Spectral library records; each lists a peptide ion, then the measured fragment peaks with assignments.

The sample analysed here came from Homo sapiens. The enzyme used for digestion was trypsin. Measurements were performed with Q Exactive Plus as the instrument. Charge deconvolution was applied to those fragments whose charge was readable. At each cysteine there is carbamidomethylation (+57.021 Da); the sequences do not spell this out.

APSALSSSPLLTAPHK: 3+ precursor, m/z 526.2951
102.055 18
110.071 11 Imm-H
120.081 38
129.102 29 y1-H2O
136.075 12
141.102 29 a2
147.113 16 y1
150.985 10
169.097 22 b2
175.119 15
183.149 11
219.149 33
235.119 13 internal PH
256.128 14 b3
284.172 10 y2
333.702 10 y6++
342.173 11
359.202 18
381.224 54 y3
446.235 28
452.260 26 y4
553.309 85 y5
575.278 18
666.397 78 y6
683.334 33 b8-H2O
690.303 38
701.348 25 b8
779.478 16 y7
805.419 56
876.527 100 y8
911.480 22 b10
963.559 14 y9
983.503 29
1001.517 52
1050.607 36 y10
1086.604 11
1114.592 12
1243.635 10
1300.664 24
1505.827 26 y15
Match confidence: 0.99

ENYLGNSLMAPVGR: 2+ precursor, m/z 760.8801
129.103 8
136.076 29 Imm-Y
143.082 2
147.113 2
158.706 11
175.119 3 y1
216.175 3
226.082 13 b2-H2O
229.101 4
232.139 9 y2
244.093 36 b2
249.161 2
303.261 2
361.152 10
389.144 16 b3-H2O
402.178 5
407.156 34 b3
409.638 3
428.262 52 y4
499.299 29 y5
515.267 10
581.791 2
630.338 29 y6
634.856 8
680.991 2
743.411 13
787.985 12
830.456 22 y8
836.507 7
885.035 19
927.457 4
930.491 3
944.498 17 y9
971.466 3
984.493 4 y10-NH3
1001.518 100 y10
1019.506 3
1086.559 2
1114.597 31 y11
2038.982 17
Match confidence: 0.99

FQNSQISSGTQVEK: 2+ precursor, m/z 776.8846
120.081 80 Imm-F
130.275 10
132.189 7
158.531 12
158.542 8
160.124 7
165.102 16
210.025 99
259.107 8 b2-NH3
275.231 9
276.131 62 b2
330.142 10 internal QNS
390.176 13 b3
408.146 7
409.225 11
409.273 11
518.117 58
534.511 15
534.582 12
552.318 8
575.279 8
630.197 39
634.100 10
634.187 9
655.780 9
721.387 100
728.339 19
740.270 9
741.269 17
748.383 10 y7
758.296 70
759.286 44
835.417 100 y8
836.408 20
948.487 67 y9
1076.539 11 y10
1164.585 10
1277.606 61 b12
1278.632 23
1535.690 24
Match confidence: 0.99